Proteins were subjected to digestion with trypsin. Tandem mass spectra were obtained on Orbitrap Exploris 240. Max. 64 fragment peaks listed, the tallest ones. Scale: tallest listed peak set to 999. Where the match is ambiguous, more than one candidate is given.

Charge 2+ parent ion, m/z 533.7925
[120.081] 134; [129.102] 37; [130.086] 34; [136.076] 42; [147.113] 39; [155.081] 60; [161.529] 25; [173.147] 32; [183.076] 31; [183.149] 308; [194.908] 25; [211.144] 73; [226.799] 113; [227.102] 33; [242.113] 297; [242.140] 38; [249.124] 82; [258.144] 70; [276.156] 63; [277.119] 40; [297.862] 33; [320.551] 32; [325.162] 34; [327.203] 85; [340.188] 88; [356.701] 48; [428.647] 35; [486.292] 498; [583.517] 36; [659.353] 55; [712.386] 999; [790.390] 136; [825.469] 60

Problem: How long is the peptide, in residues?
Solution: Residues: 10.

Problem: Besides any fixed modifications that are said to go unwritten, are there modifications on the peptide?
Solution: No reportable modification.

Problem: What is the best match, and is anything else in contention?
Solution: SGPLPEPIEK - 0.99

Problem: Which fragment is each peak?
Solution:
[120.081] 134 ?; [129.102] 37 y1-H2O; [130.086] 34 y1-NH3; [136.076] 42 ?; [147.113] 39 y1; [155.081] 60 internal GP; [161.529] 25 ?; [173.147] 32 ?; [183.076] 31 ?; [183.149] 308 internal PL-CO; [194.908] 25 ?; [211.144] 73 internal PL; [226.799] 113 ?; [227.102] 33 internal PE; [242.113] 297 b3; [242.140] 38 ?; [249.124] 82 ?; [258.144] 70 y2-H2O; [276.156] 63 y2; [277.119] 40 ?; [297.862] 33 ?; [320.551] 32 ?; [325.162] 34 ?; [327.203] 85 ?; [340.188] 88 internal LPE; [356.701] 48 y6²⁺; [428.647] 35 ?; [486.292] 498 y4; [583.517] 36 ?; [659.353] 55 ?; [712.386] 999 y6; [790.390] 136 ?; [825.469] 60 y7

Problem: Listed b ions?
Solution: b3.

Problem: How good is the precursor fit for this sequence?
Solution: The calculated value is m/z 533.7926, and the resulting error is -0.2 ppm.

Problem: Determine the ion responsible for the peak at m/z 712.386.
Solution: m/z 712.386 corresponds to y6, i.e. the last 6 residues (PEPIEK), charge 1+.